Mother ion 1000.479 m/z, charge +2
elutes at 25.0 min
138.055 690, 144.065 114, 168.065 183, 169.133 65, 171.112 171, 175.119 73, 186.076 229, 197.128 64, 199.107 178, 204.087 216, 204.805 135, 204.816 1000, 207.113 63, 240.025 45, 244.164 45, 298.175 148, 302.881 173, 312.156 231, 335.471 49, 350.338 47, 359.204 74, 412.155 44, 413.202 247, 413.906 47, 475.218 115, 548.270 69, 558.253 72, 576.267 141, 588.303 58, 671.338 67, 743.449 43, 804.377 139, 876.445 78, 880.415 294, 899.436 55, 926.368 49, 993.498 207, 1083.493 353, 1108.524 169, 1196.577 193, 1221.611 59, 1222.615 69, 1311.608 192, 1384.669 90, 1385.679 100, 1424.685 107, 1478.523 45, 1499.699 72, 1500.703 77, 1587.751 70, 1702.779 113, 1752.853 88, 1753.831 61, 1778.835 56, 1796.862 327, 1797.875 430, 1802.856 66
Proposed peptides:
1. TPVDYIDLPYSSSPSR with O-linked sugar of composition HexNAc1 (+203.079 Da); the site is not settled (fairly confident, 90%)
Measured neutral mass: 1998.943 Da
Ions assigned: 138.06 HexNAc fragment | 144.07 HexNAc fragment | 168.07 HexNAc-2H2O | 169.13 internal PV-CO | 171.11 a2 | 175.12 y1 | 186.08 HexNAc-H2O | 197.13 internal PV | 199.11 b2 | 204.09 HexNAc | 298.18 b3 | 312.16 internal PVD | 359.20 y3 | 413.20 b4 | 475.22 internal PVDY | 548.27 a5 | 558.25 b5-H2O | 576.27 b5 | 588.30 internal PVDYI | 671.34 b6-H2O | 804.38 b7 | 880.42 y8 | 993.50 y9 | 1108.52 y10 | 1221.61 y11 | 1222.62 y11 isotope | 1384.67 y12 | 1385.68 y12 isotope | 1499.70 y13 | 1500.70 y13 isotope | 1796.86 Y0 | 1797.88 Y0 isotope

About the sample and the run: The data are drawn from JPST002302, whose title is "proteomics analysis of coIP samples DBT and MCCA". Organism of origin: Mus musculus. Sample conditions: genotype: wild type; treatment: IgG control pull-down. The proteins had been digested by trypsin. Spectra from Q Exactive, fragmentation method HCD.